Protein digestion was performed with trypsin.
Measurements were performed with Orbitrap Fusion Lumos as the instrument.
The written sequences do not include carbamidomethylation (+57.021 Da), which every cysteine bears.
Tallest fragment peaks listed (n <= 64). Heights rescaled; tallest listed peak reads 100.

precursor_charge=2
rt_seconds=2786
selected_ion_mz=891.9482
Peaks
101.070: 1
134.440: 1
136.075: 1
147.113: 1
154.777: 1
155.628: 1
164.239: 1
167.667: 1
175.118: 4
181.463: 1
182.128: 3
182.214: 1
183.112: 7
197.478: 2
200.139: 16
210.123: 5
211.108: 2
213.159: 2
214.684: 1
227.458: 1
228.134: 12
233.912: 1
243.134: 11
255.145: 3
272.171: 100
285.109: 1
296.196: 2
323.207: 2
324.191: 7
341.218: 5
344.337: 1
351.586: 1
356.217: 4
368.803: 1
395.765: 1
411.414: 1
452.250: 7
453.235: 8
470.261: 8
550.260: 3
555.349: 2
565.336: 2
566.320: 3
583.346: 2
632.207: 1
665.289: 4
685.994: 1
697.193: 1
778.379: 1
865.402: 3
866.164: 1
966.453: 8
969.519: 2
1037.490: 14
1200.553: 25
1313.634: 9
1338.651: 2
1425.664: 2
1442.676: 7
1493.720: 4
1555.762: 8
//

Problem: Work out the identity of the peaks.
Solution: {"y1": 175.12, "y2": 272.17, "y4": 550.26, "y5": 665.29, "y6": 778.38, "y7": 865.40, "y8": 966.45, "y9": 1037.49, "y10": 1200.55, "y11": 1313.63, "y12": 1442.68, "y13": 1555.76, "b2": 228.13, "b3": 341.22, "b4": 470.26, "b5": 583.35, "y2-NH3": 255.15, "y12-NH3": 1425.66, "b2-H2O": 210.12, "b2-NH3": 211.11, "b3-H2O": 323.21, "b3-NH3": 324.19, "b4-H2O": 452.25, "b4-NH3": 453.24, "b5-H2O": 565.34, "b5-NH3": 566.32, "b13-H2O": 1493.72, "a1": 101.07, "a2": 200.14, "a5": 555.35, "VL internal": 213.16, "LE internal": 243.13, "LEI internal": 356.22, "immonium Y": 136.08}

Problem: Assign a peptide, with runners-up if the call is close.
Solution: QVLEIYATSIDYDPR
Estimated probability: 0.99